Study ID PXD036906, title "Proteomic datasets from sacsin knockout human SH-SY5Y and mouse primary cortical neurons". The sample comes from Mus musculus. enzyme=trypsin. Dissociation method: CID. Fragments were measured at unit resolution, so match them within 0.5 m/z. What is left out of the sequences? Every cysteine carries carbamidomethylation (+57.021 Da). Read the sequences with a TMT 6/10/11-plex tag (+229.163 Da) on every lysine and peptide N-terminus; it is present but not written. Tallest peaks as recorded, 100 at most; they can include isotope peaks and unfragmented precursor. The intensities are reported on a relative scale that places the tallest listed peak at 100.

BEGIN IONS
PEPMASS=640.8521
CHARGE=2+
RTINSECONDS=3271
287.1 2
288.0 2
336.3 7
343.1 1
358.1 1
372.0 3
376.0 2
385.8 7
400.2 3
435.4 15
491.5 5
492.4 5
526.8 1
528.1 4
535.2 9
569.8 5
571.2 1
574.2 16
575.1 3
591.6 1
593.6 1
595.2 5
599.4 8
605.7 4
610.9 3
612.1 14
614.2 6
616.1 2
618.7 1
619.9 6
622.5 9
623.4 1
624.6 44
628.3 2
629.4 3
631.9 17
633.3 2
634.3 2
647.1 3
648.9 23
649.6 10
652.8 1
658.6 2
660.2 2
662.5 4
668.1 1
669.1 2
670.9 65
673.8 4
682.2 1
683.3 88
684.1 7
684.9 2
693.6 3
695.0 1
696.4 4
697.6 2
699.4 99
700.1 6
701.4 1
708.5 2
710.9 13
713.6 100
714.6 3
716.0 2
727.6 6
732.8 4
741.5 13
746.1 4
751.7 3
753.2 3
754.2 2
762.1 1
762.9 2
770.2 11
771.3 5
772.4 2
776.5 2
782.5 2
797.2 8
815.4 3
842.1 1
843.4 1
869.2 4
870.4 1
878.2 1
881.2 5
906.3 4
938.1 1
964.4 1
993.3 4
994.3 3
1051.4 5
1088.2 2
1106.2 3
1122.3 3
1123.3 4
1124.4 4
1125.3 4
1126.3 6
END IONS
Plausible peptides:
- GLQAFCSLR - probable, 90%
Calculated monoisotopic mass: 1279.6910 Da
Mass error: -1.0 ppm
Intensity explained: 5%
Cleavages seen: 4 of 8
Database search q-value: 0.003
Organism: Mus musculus
Identified fragments: 535.2: y4 | 287.1: b1 +G | 400.2: b2 +L | 599.4: b4 +QA | 631.9: precursor-H2O²⁺